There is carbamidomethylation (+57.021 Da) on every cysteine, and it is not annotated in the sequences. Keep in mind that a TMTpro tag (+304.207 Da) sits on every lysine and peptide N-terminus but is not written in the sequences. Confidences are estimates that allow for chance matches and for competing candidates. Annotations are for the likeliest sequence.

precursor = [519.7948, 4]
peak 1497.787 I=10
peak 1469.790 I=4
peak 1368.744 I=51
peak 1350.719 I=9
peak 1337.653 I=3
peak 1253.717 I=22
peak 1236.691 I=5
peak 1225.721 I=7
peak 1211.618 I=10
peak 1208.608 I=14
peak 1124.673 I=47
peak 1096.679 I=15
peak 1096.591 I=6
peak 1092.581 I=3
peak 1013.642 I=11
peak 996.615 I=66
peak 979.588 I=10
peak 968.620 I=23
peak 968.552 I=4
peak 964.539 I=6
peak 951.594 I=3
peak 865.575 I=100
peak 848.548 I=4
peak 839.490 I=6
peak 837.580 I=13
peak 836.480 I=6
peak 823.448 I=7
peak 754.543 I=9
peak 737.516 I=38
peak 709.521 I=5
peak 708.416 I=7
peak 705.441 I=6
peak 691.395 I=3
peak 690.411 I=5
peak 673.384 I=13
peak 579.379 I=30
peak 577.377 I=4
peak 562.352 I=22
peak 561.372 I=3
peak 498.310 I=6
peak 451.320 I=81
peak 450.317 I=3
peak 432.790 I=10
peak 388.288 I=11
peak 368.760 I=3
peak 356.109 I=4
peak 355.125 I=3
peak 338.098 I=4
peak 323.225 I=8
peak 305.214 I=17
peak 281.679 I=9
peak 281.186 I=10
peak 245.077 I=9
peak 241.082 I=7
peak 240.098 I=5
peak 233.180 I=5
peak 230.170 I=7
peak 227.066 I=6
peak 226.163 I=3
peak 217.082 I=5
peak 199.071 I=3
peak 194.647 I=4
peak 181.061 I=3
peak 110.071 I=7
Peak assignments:
mz,ion
451.320,y1
226.163,y1^2+
579.379,y2
708.416,y3
823.448,y4
737.516,b1
865.575,b2
996.615,b3
1124.673,b4
1253.717,b5
1368.744,b6
1497.787,b7
561.372,y2-18
562.352,y2-17
281.679,y2-17^2+
690.411,y3-18
691.395,y3-17
848.548,b2-17
979.588,b3-17
1236.691,b5-17
709.521,a1
837.580,a2
968.620,a3
1096.679,a4
1225.721,a5
1469.790,a7
217.082,internal ED-28
227.066,internal ED-18
245.077,internal ED
305.214,intact tag
Assignment: KQMQEDEQK
Estimated probability: 0.99
Mods: only the fixed ones; Theoretical neutral mass: 2075.1503 Da; Mass error: -0.1 ppm; Explained intensity: 74%; Backbone bonds with an ion: 8 of 8; Source protein: Paralemmin-1 (Palm, Q920Q0); Location: 72-80; Observed mass: 2075.150 Da

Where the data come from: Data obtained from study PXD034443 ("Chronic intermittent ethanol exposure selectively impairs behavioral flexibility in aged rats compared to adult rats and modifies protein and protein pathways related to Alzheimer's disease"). Taxonomy: Rattus norvegicus. The sample: material: hippocampus; time: aged (70 weeks old at start); tmt mix: ethanol gavage and water gavage rats; fraction: 2. Digestion was done with trypsin. Mass spectrometer: Q Exactive HF.